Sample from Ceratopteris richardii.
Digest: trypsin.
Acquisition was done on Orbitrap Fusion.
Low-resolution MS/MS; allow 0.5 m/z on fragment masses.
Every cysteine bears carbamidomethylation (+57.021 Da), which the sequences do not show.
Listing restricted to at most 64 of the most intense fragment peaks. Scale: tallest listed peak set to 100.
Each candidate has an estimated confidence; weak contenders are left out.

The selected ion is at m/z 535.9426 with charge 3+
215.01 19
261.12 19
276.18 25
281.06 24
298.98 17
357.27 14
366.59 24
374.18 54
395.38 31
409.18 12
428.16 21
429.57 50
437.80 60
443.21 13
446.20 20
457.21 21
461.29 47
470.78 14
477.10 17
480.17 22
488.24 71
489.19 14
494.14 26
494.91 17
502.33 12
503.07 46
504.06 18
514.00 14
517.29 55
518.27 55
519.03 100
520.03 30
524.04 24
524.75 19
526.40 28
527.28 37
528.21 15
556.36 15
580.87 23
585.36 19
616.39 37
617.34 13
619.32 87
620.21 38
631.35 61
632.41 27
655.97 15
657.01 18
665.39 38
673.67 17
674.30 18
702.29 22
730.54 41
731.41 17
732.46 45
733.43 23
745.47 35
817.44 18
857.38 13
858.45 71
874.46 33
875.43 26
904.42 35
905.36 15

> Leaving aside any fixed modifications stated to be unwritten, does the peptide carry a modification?
Negative.

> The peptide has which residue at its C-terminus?
The residue is lysine (K).

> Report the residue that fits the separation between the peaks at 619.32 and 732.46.
Observed 113.14, residue mass 113.08, matched to leucine or isoleucine (L/I).

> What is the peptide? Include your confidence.
YLAEAALGDANADAIK
Chance of being right: 99%

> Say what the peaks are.
446.20 -> y_4; 517.29 -> y_5; 631.35 -> y_6; 702.29 -> y_7; 817.44 -> y_8; 409.18 -> y_8++; 874.46 -> y_9; 437.80 -> y_9++; 665.39 -> y_14++; 619.32 -> b_6; 732.46 -> b_7; 395.38 -> b_8++; 904.42 -> b_9; 488.24 -> b_10++; 580.87 -> b_12++; 674.30 -> b_14++; 730.54 -> b_15++; 857.38 -> y_9-NH3; 620.21 -> b_6 isotope; 632.41 -> y_6 isotope; 733.43 -> b_7 isotope; 905.36 -> b_9 isotope

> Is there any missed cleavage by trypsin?
None present.

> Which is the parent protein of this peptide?
Ribulose bisphosphate carboxylase/oxygenase activase, chloroplastic (KP509_12G094700, A0A8T2TRY8), residues 420 to 435; number of other genes with the same peptide: 1.